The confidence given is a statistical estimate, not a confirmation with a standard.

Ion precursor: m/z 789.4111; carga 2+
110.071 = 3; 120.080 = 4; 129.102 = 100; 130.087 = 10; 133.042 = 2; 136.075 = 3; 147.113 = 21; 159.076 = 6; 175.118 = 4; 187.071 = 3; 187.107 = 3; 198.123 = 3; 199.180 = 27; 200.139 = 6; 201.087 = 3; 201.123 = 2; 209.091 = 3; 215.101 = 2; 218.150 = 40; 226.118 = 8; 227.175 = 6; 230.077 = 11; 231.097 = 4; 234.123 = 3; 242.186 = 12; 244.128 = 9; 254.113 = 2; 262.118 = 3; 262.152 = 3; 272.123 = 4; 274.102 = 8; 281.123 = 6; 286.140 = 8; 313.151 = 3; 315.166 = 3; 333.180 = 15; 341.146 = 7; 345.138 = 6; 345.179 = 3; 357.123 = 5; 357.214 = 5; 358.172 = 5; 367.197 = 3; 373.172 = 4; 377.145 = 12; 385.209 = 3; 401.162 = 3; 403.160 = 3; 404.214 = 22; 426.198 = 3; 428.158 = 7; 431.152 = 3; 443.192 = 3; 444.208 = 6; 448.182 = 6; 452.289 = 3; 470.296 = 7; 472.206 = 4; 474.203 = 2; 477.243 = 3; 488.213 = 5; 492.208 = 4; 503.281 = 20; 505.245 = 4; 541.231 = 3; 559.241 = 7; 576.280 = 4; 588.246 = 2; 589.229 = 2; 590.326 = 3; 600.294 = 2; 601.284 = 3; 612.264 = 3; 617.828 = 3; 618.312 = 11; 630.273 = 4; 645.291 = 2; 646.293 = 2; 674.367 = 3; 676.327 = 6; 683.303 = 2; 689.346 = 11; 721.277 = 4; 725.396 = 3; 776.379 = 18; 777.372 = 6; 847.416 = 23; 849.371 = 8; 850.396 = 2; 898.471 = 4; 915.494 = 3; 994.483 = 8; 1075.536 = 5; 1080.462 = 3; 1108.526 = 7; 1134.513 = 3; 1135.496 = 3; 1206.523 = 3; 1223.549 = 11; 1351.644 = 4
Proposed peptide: ILKDNFASADVADAK, probability 0.99
Modifications: none
Monoisotopic mass: 1576.8097 Da
Error: -1.3 ppm
Cleavages seen: 13 of 14
Precursor neutral mass: 1576.808 Da
Residues whose order the peaks leave open: none
Peaks accounted for: 147.113 = y1 | 218.150 = y2 | 333.180 = y3 | 404.214 = y4 | 503.281 = y5 | 618.312 = y6 | 689.346 = y7 | 345.179 = y7++ | 776.379 = y8 | 847.416 = y9 | 994.483 = y10 | 1108.526 = y11 | 1223.549 = y12 | 1351.644 = y13 | 676.327 = y13++ | 227.175 = b2 | 470.296 = b4 | 1075.536 = b10 | 129.102 = y1-H2O | 130.087 = y1-NH3 | 200.139 = y2-H2O | 201.123 = y2-NH3 | 315.166 = y3-H2O | 600.294 = y6-H2O | 601.284 = y6-NH3 | 1206.523 = y12-NH3 | 452.289 = b4-H2O | 199.180 = a2 | 159.076 = internal AS | 187.071 = internal AD | 187.107 = internal DV-CO | 215.101 = internal DV | 230.077 = internal DN | 234.123 = internal NF-CO | 242.186 = internal LK | 244.128 = internal KD | 262.118 = internal NF | 274.102 = internal SAD | 286.140 = internal ADV | 345.138 = internal ASAD | 357.214 = internal LKD | 358.172 = internal KDN | 373.172 = internal SADV | 377.145 = internal DNF | 448.182 = internal DNFA | 120.080 = immonium F

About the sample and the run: The sample: run type: standard. Precursor fragmentation: HCD. Material: synthetic peptides.